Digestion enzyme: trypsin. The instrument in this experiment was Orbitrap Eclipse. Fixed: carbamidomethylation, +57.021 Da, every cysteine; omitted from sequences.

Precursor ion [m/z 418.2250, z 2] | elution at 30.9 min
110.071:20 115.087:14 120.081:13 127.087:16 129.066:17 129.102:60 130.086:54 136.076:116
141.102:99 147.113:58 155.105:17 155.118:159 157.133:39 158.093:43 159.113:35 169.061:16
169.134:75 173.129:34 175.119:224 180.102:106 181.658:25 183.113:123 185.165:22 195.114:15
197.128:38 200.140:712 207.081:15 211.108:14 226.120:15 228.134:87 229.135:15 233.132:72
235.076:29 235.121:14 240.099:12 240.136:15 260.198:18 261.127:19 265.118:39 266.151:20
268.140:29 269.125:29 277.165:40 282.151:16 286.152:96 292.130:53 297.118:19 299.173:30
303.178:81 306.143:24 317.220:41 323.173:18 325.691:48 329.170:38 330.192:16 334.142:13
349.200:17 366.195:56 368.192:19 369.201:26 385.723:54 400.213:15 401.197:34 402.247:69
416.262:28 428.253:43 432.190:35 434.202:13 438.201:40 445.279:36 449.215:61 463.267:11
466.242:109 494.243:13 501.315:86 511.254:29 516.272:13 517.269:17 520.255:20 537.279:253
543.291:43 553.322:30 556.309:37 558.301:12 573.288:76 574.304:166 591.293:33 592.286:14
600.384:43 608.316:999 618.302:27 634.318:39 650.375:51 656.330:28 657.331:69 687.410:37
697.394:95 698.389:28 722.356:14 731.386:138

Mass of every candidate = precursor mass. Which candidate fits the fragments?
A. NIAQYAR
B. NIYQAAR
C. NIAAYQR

Final answer: C, NIAAYQR. b and y ions with a match: 5 for A, 3 for B and 7 for C.

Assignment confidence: confident, 98%
Peak annotations:
- imm Y, 136.08
- y1-NH3, 158.09
- y1, 175.12
- a2, 200.14
- b2-NH3, 211.11
- b2, 228.13
- y2-NH3, 286.15
- internal YQ, 292.13
- b3, 299.17
- y2, 303.18
- internal AAY, 306.14
- internal AAYQ, 434.20
- y3-NH3, 449.22
- y3, 466.24
- y4-NH3, 520.26
- y4, 537.28
- y5-NH3, 591.29
- y5, 608.32
Another precursor seems to contribute: M(+15.99)SVVVAGR [z=2] - b2 235.08, b3 334.14, y4 402.25, y5 501.32, y6 600.38